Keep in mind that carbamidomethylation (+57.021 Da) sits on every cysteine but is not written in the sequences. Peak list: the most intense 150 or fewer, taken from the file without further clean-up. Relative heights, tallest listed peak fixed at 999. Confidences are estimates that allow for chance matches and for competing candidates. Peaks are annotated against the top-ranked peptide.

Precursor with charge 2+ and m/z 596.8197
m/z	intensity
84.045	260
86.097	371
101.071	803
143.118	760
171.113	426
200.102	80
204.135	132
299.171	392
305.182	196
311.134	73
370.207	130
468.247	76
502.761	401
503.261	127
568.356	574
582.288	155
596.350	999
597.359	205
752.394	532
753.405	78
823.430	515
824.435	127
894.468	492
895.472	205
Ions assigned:
y_2 +GK: 204.14
y_3 +T: 305.18
y_4 +Y: 468.25
y_5 +N: 582.29
y_7 +GL: 752.39
y_8 +A: 823.43
y_9 +A: 894.47
b_2 +GL: 171.11
b_3 +Q: 299.17
b_4 +A: 370.21
y_10-H2O 2+: 502.76
a_2: 143.12
QA internal: 200.10
imm Q-NH3: 84.05
imm L/I: 86.10
imm Q: 101.07
y_10-H2O 2+ 13C: 503.26
y_8 13C: 824.44
y_9 13C: 895.47
Likeliest peptide: GLQAAGLNYTGK
Probability: 95%
Modified residues: none
Formula: C52H85N15O17
Calculated monoisotopic mass: 1191.6248 Da
Precursor mass error: +0.1 ppm
Explained intensity: 76%
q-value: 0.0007
From protein: Glycine--tRNA ligase beta subunit (glyS, Q88RR9)
Measured neutral mass: 1191.625 Da
Stretches of unproven order: G1-L2, G6-L7, G11-K12

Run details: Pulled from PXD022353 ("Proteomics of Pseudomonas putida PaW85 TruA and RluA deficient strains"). Sample origin: Pseudomonas putida KT2440. Recorded for this sample: strain: PaW85 (KT2440 isogenic); material: whole cells; genotype: wild type; medium: M9 glucose + casamino acids; time: mid-log phase. Digestion of the proteins employed trypsin. Note that the instrument was LTQ Orbitrap XL.